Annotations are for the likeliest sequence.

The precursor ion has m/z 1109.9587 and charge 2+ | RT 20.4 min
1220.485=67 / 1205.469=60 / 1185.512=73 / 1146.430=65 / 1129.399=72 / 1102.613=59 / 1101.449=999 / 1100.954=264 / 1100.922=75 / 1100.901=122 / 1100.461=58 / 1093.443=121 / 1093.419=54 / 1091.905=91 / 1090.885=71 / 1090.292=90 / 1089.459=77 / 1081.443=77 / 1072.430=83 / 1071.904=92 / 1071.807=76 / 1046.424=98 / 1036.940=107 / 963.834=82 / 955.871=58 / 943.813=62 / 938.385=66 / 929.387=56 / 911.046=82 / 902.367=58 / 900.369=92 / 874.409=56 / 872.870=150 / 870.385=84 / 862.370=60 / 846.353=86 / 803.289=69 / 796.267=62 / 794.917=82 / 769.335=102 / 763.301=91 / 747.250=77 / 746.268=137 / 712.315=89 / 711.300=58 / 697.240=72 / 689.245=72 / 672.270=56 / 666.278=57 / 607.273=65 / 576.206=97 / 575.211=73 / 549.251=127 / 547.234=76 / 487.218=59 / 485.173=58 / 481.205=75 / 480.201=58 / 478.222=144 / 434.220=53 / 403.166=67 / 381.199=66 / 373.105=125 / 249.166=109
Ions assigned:
mz,ion
434.220,y4
549.251,y5
575.211,b5-NH3
689.245,b6-NH3
712.315,y6
746.268,b7-NH3
763.301,b7
862.370,b8
1036.940,y18-H2O^2
1100.954,p-H2O^2
1101.449,p-NH3^2
1185.512,y10
1220.485,b11
Candidate peptides: {"QYANDNGVD(cam)GEWTYDDATK": "15%", "(cam)-QYANDNGVDGEWTYDDATK": "10%", "QYANDNGVDGE(cam)WTYDDATK": "5%"}

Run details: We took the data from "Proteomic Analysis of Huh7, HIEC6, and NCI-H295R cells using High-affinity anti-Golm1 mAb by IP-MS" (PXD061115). Origin (species): Homo sapiens. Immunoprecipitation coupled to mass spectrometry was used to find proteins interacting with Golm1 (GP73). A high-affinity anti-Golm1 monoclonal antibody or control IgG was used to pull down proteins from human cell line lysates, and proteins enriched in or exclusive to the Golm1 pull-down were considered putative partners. Recorded for this sample: strain: NCI-H295R; treatment: anti-Golm1 (GP73) antibody pull-down; extract: immunoprecipitation. Protease used: trypsin. The peptides were measured on Bruker Daltonics timsTOF series.